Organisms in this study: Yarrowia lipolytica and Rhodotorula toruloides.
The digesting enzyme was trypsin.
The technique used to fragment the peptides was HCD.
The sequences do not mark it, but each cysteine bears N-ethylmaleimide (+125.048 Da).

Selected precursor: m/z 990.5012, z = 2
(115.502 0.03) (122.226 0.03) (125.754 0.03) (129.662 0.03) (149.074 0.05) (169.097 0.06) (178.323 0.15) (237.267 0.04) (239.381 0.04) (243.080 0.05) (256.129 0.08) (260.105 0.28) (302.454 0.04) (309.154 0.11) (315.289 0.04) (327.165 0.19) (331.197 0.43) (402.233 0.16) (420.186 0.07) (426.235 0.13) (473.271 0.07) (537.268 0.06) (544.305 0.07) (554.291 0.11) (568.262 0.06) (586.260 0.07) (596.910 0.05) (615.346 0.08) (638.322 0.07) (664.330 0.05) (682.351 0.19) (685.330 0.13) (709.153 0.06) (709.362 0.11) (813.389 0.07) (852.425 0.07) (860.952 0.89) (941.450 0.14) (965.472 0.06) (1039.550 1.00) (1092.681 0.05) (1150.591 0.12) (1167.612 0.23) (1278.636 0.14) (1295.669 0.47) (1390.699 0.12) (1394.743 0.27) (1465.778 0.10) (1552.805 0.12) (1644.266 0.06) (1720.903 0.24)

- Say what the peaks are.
  331.197 (y3) | 402.233 (y4) | 473.271 (y5) | 544.305 (y6) | 615.346 (y7) | 1039.550 (y11) | 1167.612 (y12) | 1295.669 (y13) | 1394.743 (y14) | 1465.778 (y15) | 1552.805 (y16) | 1720.903 (y18) | 860.952 (y18^2) | 260.105 (b2) | 586.260 (b6) | 685.330 (b7) | 813.389 (b8) | 941.450 (b9) | 1150.591 (y12-NH3) | 1278.636 (y13-NH3) | 243.080 (b2-NH3) | 568.262 (b6-H2O) | 169.097 (internal-PA) | 256.129 (internal-PAS) | 327.165 (internal-PASA) | 426.235 (internal-PASAV) | 554.291 (internal-PASAVQ)

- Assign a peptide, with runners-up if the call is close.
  {"MQPASAVQQPAQQAAAAPSK": "confident"}